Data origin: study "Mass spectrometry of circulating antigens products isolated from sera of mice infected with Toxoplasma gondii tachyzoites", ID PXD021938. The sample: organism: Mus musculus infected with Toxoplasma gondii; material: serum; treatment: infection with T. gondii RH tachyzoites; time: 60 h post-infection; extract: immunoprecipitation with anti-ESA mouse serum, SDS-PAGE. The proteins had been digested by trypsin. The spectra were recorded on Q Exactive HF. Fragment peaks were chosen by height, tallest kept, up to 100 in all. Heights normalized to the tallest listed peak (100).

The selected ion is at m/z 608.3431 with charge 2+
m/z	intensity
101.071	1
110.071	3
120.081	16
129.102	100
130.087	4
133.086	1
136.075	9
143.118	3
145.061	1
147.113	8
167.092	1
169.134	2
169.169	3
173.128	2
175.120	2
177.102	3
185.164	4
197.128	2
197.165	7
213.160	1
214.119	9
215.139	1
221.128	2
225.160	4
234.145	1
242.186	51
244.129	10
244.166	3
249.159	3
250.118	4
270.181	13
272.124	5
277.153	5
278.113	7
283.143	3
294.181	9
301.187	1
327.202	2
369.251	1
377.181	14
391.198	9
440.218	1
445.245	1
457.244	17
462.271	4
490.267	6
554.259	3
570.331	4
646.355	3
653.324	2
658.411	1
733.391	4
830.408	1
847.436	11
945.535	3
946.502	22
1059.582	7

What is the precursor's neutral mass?
The neutral mass is 1214.672 Da, from (m/z − 1.00728) × 2.

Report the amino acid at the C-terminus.
Residue: lysine (K).

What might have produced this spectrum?
[Carbamidomethyl]-VLVNYIYFK
ID confidence: 0.90
Not ruled out: n/a

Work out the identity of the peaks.
- 147.113: y1
- 294.181: y2
- 457.244: y3
- 570.331: y4
- 733.391: y5
- 847.436: y6
- 946.502: y7
- 1059.582: y8
- 270.181: b2
- 369.251: b3
- 646.355: b5
- 130.087: y1-NH3
- 277.153: y2-NH3
- 440.218: y3-NH3
- 830.408: y6-NH3
- 129.102: a1
- 242.186: a2
- 185.164: internal LV-CO
- 213.160: internal LV
- 214.119: internal VN
- 250.118: internal NY-CO
- 278.113: internal NY
- 327.202: internal LVN
- 377.181: internal VNY
- 391.198: internal NYI
- 490.267: internal LVNY
- 554.259: internal NYIY
- 120.081: imm(F)
- 136.075: imm(Y)

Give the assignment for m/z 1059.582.
That peak, m/z 1059.582, is y8: the last 8 residues (LVNYIYFK), charge 1+.